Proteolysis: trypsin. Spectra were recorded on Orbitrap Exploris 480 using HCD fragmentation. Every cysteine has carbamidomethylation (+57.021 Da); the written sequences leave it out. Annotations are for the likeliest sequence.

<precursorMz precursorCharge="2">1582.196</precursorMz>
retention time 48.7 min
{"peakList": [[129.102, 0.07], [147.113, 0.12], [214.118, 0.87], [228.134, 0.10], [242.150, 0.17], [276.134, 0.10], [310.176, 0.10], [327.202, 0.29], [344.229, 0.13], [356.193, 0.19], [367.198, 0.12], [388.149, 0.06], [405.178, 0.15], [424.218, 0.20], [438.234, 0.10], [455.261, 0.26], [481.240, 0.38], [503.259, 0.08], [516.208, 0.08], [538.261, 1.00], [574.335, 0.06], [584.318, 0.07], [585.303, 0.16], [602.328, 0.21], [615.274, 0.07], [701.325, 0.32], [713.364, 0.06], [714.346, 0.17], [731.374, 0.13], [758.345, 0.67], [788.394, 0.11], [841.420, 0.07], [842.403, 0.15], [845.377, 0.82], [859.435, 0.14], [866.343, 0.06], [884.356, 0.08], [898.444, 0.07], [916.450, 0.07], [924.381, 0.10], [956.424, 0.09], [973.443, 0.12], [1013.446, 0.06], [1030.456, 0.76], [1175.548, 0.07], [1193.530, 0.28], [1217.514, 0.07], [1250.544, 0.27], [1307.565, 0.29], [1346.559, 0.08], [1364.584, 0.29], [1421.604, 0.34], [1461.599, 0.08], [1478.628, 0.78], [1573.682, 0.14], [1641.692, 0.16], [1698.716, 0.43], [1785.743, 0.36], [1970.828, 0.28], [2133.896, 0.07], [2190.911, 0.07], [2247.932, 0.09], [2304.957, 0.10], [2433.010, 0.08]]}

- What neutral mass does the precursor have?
  The m/z less the proton mass (1.00728), all multiplied by 2, is 3162.377 Da.

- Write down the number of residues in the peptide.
  34 amino acid residues.

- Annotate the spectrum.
  y6 538.26, b2 214.12, y9 845.38, y17 1478.63, y11 1030.46, y8 758.35, y19 1698.72, y5 481.24, y20 1785.74, y16 1421.60, y7 701.33, y15 1364.58, y14 1307.57, b3 327.20, y12 1193.53, y13 1250.54, b4 455.26, b5 602.33, y4 424.22, int NIQ 356.19, b6-NH3 714.35, int IQ 242.15, y18 1641.69, b5-NH3 585.30, int QFE 405.18, b8-NH3 842.40, b8 859.44, prec-NH3^2 1573.68, b6 731.37, y10 973.44, y3 367.20, y1 147.11, b7 788.39, b4-NH3 438.23, int QF 276.13, int NI 228.13, y26 2304.96, y2 310.18, y25 2247.93, y28 2433.01, int NIQF 503.26, y17-NH3 1461.60, b12-H2O 1175.55, b9 916.45, b8-H2O 841.42, y1-H2O 129.10, b5-H2O 584.32, b9-H2O 898.44, a5 574.34, b6-H2O 713.36

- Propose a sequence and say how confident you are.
  VNIQFEGAGGGYGQSGYGGGGGYGQSGYGGGGYK
Est. probability: 99%

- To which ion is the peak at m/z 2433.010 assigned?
  m/z 2433.010, ion y28, the last 28 residues (GAGGGYGQSGYGGGGGYGQSGYGGGGYK), charge 1+.

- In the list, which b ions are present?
  b2, b3, b4, b5, b6, b7, b8 and b9.

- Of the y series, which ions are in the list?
  y1, y2, y3, y4, y5, y6, y7, y8, y9, y10, y11, y12, y13, y14, y15, y16, y17, y18, y19, y20, y25, y26 and y28.